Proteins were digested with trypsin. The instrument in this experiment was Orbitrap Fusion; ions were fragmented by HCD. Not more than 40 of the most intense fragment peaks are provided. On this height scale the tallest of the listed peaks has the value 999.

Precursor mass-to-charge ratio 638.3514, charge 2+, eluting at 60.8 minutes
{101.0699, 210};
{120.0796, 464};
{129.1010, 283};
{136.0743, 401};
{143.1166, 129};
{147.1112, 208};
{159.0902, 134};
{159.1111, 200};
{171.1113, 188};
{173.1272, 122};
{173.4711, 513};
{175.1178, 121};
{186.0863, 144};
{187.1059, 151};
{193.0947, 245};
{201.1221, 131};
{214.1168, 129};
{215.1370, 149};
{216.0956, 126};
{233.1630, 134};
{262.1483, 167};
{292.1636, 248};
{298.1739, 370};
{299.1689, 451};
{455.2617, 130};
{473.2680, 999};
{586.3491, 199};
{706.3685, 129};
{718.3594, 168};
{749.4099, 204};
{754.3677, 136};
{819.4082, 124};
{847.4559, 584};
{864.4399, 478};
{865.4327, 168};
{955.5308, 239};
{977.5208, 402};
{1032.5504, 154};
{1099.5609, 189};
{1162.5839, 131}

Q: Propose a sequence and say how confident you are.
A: LGQLDYLPTQK (confidence 0.99)

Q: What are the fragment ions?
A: 473.2680 [y(4)], 864.4399 [y(7)], 299.1689 [b(3)], 977.5208 [y(8)], 136.0743 [immonium Y], 129.1010 [y(1)-H2O], 101.0699 [immonium Q], 147.1112 [y(1)], 749.4099 [y(6)], 586.3491 [y(5)], 171.1113 [b(2)], 455.2617 [y(4)-H2O], 143.1166 [a(2)]

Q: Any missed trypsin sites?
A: The peptide contains none.

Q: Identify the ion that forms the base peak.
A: The signal at m/z 473.2680 is annotated y(4): the last 4 residues (PTQK), charge 1+.

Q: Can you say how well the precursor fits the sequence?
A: theoretical_mz=638.3508; error=+0.9 ppm.

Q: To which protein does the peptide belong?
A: Guanine nucleotide-binding protein subunit alpha-13 (H4Q32_016583, A0ABQ8M8B8), residues 183 to 193 (not unique: other genes encoding it, 1).